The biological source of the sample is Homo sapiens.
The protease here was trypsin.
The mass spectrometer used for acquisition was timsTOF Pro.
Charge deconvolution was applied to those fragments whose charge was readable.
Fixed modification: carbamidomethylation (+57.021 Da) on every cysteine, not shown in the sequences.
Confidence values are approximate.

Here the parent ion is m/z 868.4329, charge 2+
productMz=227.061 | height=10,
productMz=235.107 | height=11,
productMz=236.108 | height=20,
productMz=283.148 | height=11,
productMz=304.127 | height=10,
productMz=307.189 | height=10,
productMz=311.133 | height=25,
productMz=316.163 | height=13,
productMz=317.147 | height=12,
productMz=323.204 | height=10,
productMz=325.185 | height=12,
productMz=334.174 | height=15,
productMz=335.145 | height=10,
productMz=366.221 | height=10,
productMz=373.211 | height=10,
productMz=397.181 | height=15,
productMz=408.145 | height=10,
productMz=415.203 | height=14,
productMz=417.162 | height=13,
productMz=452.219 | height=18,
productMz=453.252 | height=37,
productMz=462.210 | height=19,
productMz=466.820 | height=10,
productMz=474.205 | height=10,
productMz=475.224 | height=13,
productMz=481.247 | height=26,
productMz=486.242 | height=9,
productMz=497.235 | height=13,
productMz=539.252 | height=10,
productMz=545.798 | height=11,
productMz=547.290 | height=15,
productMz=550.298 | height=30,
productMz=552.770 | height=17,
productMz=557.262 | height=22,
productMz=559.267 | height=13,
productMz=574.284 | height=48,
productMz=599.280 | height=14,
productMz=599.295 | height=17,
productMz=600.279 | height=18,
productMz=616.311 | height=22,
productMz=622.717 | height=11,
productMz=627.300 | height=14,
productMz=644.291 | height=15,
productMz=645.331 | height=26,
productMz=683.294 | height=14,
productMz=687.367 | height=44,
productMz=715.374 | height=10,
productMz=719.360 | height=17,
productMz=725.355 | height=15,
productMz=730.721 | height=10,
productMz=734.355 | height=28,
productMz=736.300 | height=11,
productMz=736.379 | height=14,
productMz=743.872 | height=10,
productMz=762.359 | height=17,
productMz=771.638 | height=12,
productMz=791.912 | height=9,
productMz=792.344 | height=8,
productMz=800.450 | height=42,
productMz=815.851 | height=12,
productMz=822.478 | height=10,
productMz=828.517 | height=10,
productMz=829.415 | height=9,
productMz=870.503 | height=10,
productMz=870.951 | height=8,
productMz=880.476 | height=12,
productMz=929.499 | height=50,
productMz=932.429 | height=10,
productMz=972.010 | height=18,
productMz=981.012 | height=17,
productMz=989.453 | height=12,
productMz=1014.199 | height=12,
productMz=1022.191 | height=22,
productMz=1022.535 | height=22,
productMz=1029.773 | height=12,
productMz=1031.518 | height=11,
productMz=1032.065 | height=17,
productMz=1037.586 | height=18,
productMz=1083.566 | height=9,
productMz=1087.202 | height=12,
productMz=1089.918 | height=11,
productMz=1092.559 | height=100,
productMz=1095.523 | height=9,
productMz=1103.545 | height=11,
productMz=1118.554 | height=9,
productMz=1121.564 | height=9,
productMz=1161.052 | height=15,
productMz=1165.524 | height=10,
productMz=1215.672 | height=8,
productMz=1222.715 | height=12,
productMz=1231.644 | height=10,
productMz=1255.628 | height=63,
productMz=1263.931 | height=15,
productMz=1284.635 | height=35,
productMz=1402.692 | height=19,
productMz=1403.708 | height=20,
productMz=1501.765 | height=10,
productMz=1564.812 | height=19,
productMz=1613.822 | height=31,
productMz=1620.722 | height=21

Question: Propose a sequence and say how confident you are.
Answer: FSVFYYEILNSPEK (confident)

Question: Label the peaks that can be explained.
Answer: {"y3 +PEK": 373.211, "y5 +NS": 574.284, "y6 +L": 687.367, "y7 +I": 800.450, "y8 +E": 929.499, "y9 +Y": 1092.559, "y10 +Y": 1255.628, "y11 +F": 1402.692, "y12 +V": 1501.765, "b2 +FS": 235.107, "b3 +V": 334.174, "b4 +F": 481.247, "y5-NH3": 557.262, "b3-H2O": 316.163, "a4": 453.252, "int(FYY)": 474.205}

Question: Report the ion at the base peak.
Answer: It is y9 at m/z 1092.559: the last 9 residues (YEILNSPEK), charge 1+.